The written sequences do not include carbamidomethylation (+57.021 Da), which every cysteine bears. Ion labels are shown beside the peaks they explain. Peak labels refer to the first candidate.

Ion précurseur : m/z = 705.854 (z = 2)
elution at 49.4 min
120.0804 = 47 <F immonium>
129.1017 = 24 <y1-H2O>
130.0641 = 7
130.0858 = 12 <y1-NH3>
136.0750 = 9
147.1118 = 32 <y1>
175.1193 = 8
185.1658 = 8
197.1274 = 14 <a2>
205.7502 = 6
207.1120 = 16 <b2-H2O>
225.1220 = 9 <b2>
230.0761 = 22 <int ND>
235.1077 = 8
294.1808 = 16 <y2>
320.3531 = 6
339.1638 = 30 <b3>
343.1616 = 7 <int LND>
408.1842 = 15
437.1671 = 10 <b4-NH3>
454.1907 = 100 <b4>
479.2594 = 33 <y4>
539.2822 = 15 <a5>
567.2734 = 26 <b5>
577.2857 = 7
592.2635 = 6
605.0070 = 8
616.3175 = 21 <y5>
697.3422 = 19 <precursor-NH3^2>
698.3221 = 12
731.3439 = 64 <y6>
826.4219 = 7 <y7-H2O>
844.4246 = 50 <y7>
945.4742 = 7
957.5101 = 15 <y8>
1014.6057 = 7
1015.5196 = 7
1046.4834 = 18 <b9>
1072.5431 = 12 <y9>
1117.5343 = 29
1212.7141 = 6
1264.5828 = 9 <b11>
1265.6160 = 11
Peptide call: [-17.0265]-QLNDLIDHNAFK
Chance of being right: 0.99
Mods: cyclisation to pyroglutamate on the N-terminus
Cleavages seen: 10 of 11
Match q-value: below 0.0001
Protein: Host cell factor homolog hcf-1 (hcf-1, G5EC23)
Protein positions: 580-591
Observed mass: 1409.693 Da
Order taken from the database: Q1-L2

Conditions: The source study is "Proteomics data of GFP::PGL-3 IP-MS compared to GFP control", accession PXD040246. The sample material stems from Caenorhabditis elegans. Conditions of this sample: material: embryos; treatment: heat stress (26 °C); extract: GFP-Trap immunoprecipitation. Protein cleavage by trypsin. Measured on Orbitrap Exploris 480 (HCD).